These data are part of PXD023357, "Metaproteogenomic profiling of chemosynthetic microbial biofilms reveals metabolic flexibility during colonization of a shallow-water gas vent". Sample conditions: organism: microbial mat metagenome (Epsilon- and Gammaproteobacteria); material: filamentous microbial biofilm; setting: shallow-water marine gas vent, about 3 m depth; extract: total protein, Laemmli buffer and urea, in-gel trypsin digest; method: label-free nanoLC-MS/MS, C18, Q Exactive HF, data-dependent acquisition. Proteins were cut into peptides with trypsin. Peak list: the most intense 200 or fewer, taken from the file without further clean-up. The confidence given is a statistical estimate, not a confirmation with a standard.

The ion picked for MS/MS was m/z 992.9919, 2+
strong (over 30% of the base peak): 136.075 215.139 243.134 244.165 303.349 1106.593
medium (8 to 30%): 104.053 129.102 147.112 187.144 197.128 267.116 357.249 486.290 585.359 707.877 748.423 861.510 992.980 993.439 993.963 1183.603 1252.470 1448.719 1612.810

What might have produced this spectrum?
EIMYDNLNMIYVEIPK (99%)

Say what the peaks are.
147.112 y1, 244.165 y2, 357.249 y3, 486.290 y4, 585.359 y5, 748.423 y6, 861.510 y7, 1106.593 y9, 243.134 b2, 129.102 y1-H2O, 215.139 a2, 104.053 imm(M), 136.075 imm(Y)